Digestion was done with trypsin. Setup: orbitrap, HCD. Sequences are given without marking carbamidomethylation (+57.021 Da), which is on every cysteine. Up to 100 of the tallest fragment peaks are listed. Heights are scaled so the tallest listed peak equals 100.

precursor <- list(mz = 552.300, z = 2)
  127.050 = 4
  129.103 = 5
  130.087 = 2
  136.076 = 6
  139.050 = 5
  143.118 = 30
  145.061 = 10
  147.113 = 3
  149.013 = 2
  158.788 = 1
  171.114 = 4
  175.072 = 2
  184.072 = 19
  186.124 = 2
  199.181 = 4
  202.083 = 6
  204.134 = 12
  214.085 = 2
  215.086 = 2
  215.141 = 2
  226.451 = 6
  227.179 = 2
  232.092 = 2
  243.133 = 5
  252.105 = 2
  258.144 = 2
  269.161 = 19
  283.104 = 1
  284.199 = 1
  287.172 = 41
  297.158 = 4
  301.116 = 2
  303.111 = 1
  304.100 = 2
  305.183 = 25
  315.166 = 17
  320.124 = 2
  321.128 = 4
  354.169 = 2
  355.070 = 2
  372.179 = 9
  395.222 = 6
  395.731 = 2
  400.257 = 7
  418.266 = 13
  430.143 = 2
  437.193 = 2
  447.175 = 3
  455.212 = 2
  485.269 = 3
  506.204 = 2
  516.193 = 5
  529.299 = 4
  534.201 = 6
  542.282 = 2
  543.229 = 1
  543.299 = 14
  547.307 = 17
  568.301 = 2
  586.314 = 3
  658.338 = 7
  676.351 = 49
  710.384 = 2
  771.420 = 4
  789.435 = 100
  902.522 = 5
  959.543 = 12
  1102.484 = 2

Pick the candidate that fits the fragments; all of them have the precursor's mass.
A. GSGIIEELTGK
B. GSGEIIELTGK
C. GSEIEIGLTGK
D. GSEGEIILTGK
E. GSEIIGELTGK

A, i.e. GSGIIEELTGK. Totals of matched b and y ions: 13 for A, 9 for B, 6 for C, 6 for D and 7 for E.

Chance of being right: 99%
Ion assignments:
147.113 y1
204.134 y2
305.183 y3
418.266 y4
547.307 y5
676.351 y6
789.435 y7
395.222 y7 2+
902.522 y8
959.543 y9
145.061 b2
202.083 b3
315.166 b4
129.103 y1-H2O
130.087 y1-NH3
186.124 y2-H2O
287.172 y3-H2O
400.257 y4-H2O
529.299 y5-H2O
658.338 y6-H2O
771.420 y7-H2O
127.050 b2-H2O
184.072 b3-H2O
297.158 b4-H2O
543.299 parent-H2O 2+
143.118 internal GI-CO
171.114 internal GI
215.141 internal LT
243.133 internal IE
258.144 internal SGI
284.199 internal GII
354.169 internal IEE-H2O
372.179 internal IEE